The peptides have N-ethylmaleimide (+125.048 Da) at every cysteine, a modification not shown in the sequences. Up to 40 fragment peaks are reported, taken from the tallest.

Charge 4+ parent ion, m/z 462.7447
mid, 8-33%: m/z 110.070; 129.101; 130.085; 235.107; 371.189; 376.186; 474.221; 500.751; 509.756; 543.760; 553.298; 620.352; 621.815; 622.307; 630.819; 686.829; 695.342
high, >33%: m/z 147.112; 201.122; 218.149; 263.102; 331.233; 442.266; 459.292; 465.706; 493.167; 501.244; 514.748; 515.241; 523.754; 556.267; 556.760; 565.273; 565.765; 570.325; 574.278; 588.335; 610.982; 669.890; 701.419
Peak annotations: 147.112 is y1 +K, 218.149 is y2 +A, 331.233 is y3 +L, 459.292 is y4 +Q, 588.335 is y5 +E, 701.419 is y6 +L, 669.890 is y12^2, 474.221 is b8^2, 523.754 is b9^2 +V, 574.278 is b10^2 +T, 630.819 is b11^2 +L, 695.342 is b12^2 +E, 129.101 is y1-18, 130.085 is y1-17, 201.122 is y2-17, 442.266 is y4-17, 570.325 is y5-18, 493.167 is b4-17, 465.706 is b8-17^2, 514.748 is b9-18^2, 515.241 is b9-17^2, 565.273 is b10-18^2, 565.765 is b10-17^2, 621.815 is b11-18^2, 622.307 is b11-17^2, 686.829 is b12-17^2, 371.189 is internal LEQ, 110.070 is imm. H
Putative peptide: QDEHPRPSVTLEQLAK
Confidence: very high
Elemental formula: C79H130N24O27; Calculated mass: 1846.9537 Da; Matched intensity: 73%; Backbone bonds with an ion: 9 of 15; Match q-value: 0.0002; Observed mass: 1846.950 Da; Order not fixed by the main ion series: Q1-H4, P5-S8

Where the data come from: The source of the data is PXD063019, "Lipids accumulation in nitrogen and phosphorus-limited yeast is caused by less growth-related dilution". Species listed for the study: Yarrowia lipolytica and Rhodotorula toruloides. Proteins were subjected to digestion with trypsin. Dissociation method: HCD.